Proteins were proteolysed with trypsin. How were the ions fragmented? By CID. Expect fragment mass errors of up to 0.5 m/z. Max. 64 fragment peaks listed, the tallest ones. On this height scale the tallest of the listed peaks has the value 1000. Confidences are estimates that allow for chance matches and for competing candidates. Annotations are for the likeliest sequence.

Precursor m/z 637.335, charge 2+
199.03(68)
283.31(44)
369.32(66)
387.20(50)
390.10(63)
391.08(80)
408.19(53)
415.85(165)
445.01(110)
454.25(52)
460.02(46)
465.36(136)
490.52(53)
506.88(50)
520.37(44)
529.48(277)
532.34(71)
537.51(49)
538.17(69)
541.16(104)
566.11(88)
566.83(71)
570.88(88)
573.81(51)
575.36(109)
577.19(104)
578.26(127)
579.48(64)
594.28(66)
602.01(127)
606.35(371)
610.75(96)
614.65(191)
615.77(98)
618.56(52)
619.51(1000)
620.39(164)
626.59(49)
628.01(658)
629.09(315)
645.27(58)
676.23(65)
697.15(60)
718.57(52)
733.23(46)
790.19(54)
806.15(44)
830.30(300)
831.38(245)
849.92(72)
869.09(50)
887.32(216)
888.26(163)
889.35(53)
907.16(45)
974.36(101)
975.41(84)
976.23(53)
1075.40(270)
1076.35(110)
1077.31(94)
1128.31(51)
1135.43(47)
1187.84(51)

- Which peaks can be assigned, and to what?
  - y5, 577.19
- y6 +V, 676.23
- y7 +G, 733.23
- y8 +P, 830.30
- y8++, 415.85
- y9 +G, 887.32
- y10 +S, 974.36
- y11 +T, 1075.40
- y11++, 538.17
- b2 +PT, 199.03
- b6, 541.16
- b8 +GV, 697.15
- precursor-H2O++, 628.01
- y11 isotope, 1076.35

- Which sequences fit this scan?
  PTTSGPGVSTLEK 0.99

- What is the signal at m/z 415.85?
  It is y8++ at m/z 415.85: the last 8 residues (PGVSTLEK), charge 2+.